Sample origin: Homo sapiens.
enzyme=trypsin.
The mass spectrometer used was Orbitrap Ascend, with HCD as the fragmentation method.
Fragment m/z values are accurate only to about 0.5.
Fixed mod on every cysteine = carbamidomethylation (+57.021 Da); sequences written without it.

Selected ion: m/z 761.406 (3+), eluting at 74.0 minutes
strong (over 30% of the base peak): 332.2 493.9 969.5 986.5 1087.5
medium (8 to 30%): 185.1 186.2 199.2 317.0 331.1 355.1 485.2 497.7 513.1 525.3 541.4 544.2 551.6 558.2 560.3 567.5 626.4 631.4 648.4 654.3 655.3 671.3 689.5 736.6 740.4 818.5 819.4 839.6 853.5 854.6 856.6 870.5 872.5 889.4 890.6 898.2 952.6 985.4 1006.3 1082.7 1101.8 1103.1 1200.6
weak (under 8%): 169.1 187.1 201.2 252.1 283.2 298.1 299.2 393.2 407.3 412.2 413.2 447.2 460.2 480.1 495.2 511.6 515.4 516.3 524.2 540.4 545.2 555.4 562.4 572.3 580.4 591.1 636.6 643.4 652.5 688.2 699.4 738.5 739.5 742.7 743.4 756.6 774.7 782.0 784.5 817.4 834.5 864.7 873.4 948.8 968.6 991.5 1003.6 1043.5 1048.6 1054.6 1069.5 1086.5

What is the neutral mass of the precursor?
Applying (m/z − 1.00728) × 3 yields 2281.196 Da.

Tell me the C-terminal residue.
R, arginine.

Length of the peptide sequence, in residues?
Residues: 20.

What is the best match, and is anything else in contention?
VGCLQLINALITPAEELDFR[+10.0083]
Confidence in the match: confident

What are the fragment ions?
185.1  y(1)
299.2  b(3)-H2O
317.0  b(3)
332.2  y(2)
412.2  b(4)-H2O
447.2  y(3)
493.9  y(8)^2
544.2  y(9)^2
558.2  b(5)
560.3  y(4)
654.3  b(6)-NH3
671.3  b(6)
784.5  b(7)
818.5  y(6)
889.4  y(7)
890.6  y(7) 13C
969.5  b(9)
986.5  y(8)
1069.5  y(9)-H2O
1082.7  b(10)
1087.5  y(9)
1200.6  y(10)

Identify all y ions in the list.
y1, y2, y3, y4, y6, y7, y8, y9 and y10.